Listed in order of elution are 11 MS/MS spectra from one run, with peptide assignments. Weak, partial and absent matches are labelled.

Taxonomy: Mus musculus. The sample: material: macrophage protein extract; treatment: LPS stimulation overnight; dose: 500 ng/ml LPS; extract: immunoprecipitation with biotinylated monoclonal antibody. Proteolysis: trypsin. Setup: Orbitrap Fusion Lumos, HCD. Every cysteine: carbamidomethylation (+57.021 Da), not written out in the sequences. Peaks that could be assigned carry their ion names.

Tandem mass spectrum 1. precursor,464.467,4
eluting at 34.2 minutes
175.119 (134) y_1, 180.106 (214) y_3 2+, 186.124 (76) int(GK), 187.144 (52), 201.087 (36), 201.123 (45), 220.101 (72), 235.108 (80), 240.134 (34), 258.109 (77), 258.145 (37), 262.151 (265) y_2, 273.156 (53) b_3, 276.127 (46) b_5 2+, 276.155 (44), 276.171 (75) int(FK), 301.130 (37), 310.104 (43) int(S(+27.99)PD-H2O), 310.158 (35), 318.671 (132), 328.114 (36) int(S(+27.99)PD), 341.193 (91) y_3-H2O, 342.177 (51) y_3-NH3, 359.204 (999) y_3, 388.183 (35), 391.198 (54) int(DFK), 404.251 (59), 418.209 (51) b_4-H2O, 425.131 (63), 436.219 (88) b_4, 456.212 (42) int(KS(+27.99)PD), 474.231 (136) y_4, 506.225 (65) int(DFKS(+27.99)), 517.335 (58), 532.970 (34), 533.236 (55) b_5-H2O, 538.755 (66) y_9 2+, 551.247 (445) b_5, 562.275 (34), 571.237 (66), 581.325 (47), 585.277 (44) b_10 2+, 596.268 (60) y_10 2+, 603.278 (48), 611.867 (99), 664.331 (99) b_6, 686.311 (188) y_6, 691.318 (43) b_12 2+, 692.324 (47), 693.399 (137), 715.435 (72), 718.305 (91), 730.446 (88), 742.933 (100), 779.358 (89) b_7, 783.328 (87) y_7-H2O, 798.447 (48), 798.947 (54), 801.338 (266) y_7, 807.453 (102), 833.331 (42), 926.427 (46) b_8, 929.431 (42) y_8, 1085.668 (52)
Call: SGKYDLDFKS(+27.99)PDDPSR
Match confidence: fairly confident, 90%
Could also be: n/a
Modified residues: formylation on S10 | Chemical formula: C80H119N21O30 | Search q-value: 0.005

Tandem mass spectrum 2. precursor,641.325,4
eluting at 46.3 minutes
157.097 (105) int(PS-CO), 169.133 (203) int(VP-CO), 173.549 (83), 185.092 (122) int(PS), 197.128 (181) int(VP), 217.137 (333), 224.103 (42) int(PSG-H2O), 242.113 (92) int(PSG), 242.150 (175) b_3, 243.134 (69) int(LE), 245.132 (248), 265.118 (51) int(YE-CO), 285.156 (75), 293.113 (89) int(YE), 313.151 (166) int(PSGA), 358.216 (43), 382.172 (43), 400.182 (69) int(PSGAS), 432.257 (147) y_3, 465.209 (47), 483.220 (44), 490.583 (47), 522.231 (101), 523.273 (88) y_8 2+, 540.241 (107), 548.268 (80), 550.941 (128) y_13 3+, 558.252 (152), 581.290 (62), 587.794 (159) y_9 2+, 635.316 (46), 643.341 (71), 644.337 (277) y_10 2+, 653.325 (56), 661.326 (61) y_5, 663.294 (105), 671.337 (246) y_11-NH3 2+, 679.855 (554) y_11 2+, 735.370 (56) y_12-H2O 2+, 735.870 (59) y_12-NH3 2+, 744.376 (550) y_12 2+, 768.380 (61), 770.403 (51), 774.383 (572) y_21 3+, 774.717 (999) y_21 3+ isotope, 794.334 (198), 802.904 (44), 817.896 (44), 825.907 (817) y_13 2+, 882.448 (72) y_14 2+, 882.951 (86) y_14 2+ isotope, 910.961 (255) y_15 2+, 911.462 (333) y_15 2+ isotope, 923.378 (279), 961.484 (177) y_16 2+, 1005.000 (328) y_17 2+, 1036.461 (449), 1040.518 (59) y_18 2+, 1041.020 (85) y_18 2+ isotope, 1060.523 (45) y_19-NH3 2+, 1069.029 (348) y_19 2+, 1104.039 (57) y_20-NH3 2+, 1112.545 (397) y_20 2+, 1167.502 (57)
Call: AAVPSGASTGIYEALELRDNDKT(+27.99)R
Match confidence: tentative, 55%
Could also be: AAVPSGASTGIYEALELRDNDK(+27.99)TR (doubtful, 35%)

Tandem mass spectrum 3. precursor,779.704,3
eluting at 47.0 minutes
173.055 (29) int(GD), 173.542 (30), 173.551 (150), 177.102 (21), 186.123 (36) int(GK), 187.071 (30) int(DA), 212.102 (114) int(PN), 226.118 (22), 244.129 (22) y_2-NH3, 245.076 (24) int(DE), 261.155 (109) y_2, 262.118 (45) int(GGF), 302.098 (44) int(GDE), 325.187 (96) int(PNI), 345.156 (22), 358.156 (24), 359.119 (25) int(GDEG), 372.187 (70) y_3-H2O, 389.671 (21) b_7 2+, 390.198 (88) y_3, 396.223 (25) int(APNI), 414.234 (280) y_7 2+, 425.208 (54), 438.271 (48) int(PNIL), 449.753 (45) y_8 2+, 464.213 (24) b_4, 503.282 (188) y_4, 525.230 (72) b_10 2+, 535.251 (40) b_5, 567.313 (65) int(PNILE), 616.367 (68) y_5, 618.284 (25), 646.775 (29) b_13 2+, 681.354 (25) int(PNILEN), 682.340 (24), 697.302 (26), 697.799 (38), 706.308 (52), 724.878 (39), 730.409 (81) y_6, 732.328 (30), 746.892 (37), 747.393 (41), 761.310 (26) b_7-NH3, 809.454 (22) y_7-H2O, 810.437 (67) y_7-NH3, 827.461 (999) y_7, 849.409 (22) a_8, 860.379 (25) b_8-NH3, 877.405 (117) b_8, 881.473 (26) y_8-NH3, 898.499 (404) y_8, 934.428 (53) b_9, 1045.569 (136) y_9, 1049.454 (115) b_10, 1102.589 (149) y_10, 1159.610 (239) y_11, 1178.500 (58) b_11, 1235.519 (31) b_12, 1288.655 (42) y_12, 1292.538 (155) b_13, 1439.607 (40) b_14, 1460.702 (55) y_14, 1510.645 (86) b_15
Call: YGKDAT(+27.99)NVGDEGGFAPNILENK
Match confidence: leaning, 75%
Could also be: other (doubtful, 25%)

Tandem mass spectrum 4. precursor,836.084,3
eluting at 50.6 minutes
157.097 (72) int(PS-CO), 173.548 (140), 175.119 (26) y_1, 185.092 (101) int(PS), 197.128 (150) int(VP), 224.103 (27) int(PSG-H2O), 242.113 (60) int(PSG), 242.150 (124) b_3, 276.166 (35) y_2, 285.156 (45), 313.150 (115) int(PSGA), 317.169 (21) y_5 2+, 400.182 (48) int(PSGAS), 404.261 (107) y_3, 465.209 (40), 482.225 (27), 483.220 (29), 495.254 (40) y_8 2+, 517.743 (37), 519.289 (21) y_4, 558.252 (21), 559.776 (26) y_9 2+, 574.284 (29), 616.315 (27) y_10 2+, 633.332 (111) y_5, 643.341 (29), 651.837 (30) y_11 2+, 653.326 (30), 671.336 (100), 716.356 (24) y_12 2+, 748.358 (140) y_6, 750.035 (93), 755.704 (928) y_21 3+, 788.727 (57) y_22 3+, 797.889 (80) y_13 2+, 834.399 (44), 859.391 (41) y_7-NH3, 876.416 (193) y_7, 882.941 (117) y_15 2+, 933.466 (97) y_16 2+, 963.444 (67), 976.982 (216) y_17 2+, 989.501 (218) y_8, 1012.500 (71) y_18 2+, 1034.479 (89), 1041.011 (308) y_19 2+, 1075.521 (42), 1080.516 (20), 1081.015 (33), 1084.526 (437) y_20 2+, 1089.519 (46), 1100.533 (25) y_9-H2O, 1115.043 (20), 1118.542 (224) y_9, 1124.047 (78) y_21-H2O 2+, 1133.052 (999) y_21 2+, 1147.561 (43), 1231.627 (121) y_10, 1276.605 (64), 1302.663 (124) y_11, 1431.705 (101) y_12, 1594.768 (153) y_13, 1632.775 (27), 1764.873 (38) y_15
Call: AAVPSGASTGIYEALELQDNDKTR
Match confidence: leaning, 75%
Could also be: other (doubtful, 25%)

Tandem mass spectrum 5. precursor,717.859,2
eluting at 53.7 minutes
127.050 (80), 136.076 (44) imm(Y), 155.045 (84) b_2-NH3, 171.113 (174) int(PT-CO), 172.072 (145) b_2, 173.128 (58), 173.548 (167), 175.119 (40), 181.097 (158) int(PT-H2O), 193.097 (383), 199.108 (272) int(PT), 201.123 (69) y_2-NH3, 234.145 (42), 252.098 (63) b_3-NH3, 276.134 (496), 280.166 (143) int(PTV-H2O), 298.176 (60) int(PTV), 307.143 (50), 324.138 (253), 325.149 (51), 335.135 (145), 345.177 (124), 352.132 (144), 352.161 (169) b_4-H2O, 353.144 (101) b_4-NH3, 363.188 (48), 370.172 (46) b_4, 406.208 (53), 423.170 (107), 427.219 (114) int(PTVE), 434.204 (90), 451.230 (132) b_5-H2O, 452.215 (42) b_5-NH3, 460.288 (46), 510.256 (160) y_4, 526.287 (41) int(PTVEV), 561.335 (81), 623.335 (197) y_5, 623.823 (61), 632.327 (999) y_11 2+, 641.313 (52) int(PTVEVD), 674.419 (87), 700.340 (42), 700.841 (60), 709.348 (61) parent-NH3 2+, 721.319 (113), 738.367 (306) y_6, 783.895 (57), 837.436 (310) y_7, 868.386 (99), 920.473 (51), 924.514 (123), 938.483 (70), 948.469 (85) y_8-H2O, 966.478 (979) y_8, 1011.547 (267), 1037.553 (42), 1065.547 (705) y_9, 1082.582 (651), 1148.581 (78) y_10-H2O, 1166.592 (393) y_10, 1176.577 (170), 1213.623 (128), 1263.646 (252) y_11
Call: GNPTVEVDLYT(+27.99)AK
Match confidence: fairly confident, 85%
Could also be: other (doubtful, 15%)
Modified residues: formylation on T11 | Chemical formula: C63H99N15O23 | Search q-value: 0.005

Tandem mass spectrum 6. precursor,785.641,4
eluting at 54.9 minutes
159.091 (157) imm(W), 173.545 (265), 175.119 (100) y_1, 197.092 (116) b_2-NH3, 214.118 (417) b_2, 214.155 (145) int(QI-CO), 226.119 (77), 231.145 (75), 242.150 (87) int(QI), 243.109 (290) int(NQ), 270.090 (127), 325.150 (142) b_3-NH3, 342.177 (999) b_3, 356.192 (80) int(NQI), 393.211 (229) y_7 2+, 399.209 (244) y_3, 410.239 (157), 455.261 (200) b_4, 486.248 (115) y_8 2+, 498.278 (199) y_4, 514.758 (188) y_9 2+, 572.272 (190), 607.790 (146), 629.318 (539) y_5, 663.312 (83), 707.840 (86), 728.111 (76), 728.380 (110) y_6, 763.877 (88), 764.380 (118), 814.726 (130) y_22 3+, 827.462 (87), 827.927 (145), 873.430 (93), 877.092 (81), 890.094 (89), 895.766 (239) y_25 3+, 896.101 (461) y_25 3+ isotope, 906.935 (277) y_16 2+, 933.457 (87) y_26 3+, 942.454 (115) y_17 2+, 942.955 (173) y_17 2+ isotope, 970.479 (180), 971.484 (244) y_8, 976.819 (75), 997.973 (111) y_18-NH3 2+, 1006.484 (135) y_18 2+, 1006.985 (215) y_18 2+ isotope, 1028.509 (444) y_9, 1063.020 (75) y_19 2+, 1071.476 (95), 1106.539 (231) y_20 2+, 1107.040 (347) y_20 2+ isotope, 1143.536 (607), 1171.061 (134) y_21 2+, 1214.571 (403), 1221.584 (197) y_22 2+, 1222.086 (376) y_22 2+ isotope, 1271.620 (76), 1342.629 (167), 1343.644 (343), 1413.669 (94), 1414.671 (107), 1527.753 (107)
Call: VNQIGSVTESLQACKLAQSN(-17.03)GWGVMVSHR
Match confidence: doubtful, 35%
Could also be: VNQIGSVTESLQACKLAQ(-17.03)SNGWGVMVSHR (doubtful, 20%); VNQIGSVTESIQACKLAQ(-17.03)SNGWGVMVSHR (doubtful, 20%); other (doubtful, 25%)

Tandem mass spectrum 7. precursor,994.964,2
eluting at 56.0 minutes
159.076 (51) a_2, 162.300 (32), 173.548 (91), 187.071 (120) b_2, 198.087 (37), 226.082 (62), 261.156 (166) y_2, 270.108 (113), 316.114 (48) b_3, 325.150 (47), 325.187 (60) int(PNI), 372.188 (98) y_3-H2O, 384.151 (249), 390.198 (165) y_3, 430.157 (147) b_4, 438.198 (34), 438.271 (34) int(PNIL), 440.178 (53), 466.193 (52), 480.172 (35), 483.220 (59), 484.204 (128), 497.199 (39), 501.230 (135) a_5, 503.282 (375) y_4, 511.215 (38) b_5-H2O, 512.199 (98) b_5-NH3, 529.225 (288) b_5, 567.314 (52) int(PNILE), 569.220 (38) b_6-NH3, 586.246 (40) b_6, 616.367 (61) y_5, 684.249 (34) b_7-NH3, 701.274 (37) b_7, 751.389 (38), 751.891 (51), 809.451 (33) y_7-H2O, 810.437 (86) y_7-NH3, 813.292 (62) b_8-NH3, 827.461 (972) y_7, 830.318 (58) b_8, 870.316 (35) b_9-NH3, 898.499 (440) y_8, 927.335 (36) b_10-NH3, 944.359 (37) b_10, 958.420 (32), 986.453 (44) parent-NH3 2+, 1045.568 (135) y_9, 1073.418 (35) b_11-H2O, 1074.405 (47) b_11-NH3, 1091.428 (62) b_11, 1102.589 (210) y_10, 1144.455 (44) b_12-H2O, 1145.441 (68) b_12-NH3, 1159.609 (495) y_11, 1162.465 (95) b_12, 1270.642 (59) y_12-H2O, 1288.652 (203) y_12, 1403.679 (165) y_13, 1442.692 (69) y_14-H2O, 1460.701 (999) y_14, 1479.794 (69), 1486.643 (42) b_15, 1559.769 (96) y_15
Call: DAT(+27.99)NVGDEGGFAPNILENK
Match confidence: fairly confident, 85%
Could also be: other (doubtful, 15%)
Modified residues: formylation on T3 | Chemical formula: C84H129N23O33 | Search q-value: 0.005

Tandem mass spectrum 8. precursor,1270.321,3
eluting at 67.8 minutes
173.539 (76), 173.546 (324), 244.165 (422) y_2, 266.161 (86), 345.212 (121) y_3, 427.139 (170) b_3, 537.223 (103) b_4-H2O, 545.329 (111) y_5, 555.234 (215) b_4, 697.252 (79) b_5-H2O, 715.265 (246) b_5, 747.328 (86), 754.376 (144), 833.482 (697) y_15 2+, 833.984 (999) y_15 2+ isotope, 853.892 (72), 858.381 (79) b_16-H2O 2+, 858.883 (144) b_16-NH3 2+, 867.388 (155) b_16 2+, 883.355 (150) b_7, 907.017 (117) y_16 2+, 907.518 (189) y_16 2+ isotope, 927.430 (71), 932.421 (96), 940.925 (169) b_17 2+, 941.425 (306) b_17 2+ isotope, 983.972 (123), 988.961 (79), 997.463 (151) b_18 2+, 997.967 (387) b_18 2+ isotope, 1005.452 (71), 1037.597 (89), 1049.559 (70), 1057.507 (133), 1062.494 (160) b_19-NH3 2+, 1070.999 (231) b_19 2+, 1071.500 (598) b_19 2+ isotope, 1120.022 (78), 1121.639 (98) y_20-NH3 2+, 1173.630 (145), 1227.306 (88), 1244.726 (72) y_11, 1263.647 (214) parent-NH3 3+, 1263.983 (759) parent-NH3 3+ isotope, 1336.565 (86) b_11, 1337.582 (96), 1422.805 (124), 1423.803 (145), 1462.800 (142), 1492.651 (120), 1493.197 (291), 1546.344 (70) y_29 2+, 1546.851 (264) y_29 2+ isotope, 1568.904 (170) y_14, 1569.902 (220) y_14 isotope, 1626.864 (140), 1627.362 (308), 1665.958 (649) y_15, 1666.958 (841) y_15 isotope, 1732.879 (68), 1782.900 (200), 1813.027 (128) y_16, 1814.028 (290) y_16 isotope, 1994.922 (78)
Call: ECHKCPAPNLEGGPSVFIFPPNIKDVLMISLTPK as its M+3 isotope
Match confidence: fairly confident, 85%
Could also be: other (doubtful, 15%)
Modified residues: only the fixed ones | Chemical formula: C172H273N43O48S3

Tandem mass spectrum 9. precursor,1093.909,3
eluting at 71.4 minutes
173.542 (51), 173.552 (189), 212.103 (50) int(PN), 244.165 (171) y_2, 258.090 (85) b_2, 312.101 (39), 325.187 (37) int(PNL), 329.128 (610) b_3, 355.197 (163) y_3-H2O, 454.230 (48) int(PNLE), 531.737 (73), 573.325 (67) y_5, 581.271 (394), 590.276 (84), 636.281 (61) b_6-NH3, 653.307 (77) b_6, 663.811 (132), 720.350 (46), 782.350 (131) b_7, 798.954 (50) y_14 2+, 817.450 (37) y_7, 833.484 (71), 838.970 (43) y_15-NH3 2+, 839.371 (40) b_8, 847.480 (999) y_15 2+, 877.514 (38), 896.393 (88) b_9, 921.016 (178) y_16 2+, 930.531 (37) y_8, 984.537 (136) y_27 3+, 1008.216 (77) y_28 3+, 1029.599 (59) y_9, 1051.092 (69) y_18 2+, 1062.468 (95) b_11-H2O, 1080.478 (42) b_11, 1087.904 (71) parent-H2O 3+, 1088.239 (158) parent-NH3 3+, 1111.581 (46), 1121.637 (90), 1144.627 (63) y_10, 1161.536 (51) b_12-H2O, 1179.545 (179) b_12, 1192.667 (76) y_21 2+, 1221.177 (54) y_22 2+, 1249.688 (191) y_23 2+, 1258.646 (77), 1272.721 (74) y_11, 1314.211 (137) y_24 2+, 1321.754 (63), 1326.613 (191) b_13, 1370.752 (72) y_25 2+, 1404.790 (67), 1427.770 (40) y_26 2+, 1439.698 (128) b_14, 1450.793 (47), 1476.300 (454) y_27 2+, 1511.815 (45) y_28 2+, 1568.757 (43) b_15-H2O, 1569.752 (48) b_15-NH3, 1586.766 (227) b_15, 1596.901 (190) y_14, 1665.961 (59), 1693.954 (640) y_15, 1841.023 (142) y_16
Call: CPAPNLEGGPSVFIFPPNIKDVLMISLT(+27.99)PK
Match confidence: tentative, 45%
Could also be: PCAPNLEGGPSVFIFPPNIKDVLMISLT(+27.99)PK (doubtful, 35%); CPAPNLEGGPSVFIFPPNIKDVLMIS(+27.99)LTPK (doubtful, 10%)

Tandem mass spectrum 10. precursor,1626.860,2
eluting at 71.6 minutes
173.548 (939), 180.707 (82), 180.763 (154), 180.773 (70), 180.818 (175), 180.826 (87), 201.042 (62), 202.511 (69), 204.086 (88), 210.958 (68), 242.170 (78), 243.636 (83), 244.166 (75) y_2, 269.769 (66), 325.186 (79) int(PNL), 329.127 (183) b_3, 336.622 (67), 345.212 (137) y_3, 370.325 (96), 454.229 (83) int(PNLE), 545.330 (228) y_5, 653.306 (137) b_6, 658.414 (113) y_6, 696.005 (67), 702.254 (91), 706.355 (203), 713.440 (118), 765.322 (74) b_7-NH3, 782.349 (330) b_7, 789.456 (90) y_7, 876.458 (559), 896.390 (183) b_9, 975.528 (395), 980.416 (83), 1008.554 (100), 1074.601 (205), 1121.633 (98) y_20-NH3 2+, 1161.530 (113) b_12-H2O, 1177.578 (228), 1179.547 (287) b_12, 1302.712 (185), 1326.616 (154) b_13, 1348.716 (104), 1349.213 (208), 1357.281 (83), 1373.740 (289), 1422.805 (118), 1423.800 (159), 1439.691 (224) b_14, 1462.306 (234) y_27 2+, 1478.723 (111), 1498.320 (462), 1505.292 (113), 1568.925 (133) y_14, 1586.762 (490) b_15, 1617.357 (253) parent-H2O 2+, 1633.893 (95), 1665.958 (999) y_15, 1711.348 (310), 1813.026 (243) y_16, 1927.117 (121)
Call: CPAPNLEGGPSVFIFPPNIKDVLMISLTPK as its M+1 isotope
Match confidence: fairly confident, 90%
Could also be: n/a
Modified residues: only the fixed ones | Chemical formula: C150H239N35O41S2 | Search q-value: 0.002

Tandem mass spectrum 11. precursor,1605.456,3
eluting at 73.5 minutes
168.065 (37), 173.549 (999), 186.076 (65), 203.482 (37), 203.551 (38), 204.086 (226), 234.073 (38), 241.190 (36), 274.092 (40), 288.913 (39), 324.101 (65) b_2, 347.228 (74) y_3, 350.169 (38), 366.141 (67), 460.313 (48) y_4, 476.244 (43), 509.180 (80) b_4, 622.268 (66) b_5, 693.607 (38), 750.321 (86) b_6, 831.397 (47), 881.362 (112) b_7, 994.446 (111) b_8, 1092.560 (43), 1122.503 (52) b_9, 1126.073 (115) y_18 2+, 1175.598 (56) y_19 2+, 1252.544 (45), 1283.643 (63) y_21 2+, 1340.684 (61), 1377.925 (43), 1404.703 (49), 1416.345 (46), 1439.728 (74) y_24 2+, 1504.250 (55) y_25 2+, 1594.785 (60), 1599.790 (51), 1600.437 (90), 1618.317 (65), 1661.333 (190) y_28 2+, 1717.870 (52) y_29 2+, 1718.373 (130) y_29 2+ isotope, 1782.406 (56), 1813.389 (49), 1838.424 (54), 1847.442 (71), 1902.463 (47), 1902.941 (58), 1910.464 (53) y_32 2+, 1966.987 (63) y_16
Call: YCGQLQMIQEQISNLEAQITDVRQEIECQNQEYSLLLSIK as its M+1 isotope
Match confidence: fairly confident, 90%
Could also be: n/a
Modified residues: only the fixed ones | Chemical formula: C205H334N56O71S3 | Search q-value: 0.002